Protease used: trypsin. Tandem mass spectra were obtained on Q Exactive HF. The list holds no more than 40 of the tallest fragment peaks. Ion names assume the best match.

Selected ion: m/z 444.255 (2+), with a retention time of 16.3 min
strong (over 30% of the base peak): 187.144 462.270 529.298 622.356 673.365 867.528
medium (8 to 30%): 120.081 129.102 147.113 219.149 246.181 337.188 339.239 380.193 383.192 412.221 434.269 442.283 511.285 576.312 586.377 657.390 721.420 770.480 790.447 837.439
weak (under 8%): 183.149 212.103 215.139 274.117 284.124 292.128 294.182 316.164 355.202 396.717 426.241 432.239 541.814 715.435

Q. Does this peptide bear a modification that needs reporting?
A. No, none to report.

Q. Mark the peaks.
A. 147.113 (y1); 294.182 (y2); 462.270 (y4); 576.312 (y5); 673.365 (y6); 337.188 (y6^2+); 215.139 (b2); 129.102 (y1-H2O); 187.144 (a2); 316.164 (int. PAF); 380.193 (int. PNPA); 120.081 (imm F)

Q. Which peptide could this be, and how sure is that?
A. TIPNPAFK
Certainty: 0.99
Lower-ranked matches: none close

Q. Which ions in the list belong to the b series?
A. b2.